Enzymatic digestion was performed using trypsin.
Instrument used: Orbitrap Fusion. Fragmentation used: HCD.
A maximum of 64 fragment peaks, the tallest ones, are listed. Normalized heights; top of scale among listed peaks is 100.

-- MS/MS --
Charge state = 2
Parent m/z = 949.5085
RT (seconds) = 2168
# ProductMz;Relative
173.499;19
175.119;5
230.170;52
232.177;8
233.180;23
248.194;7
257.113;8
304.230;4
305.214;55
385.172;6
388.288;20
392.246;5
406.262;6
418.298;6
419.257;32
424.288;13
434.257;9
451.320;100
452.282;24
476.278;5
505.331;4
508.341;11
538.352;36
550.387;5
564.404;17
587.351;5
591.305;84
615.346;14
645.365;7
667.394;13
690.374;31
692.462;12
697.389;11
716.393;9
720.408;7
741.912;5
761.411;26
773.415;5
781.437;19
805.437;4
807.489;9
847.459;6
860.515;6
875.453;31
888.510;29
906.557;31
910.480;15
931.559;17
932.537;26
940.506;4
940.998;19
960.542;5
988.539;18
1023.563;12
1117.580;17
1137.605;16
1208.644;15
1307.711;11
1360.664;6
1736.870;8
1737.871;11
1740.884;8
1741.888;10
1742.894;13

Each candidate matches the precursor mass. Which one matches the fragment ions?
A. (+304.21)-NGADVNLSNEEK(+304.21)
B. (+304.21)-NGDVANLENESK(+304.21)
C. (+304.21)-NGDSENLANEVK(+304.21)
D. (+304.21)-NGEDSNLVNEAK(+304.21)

Option B, (+304.21)-NGDVANLENESK(+304.21).

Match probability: 0.99
Ion assignments: tag ion = 305.214; b1 = 419.257; y1 = 451.320; b2 = 476.278; y2 = 538.352; b3 = 591.305; y3 = 667.394; b4 = 690.374; b5 = 761.411; y4 = 781.437; a6 = 847.459; b6 = 875.453; y5 = 910.480; parent-H2O++ = 940.506; parent-NH3++ = 940.998; a7 = 960.542; b7 = 988.539; y6 = 1023.563; b8 = 1117.580; y7 = 1137.605; y8 = 1208.644; y9 = 1307.711; b10 = 1360.664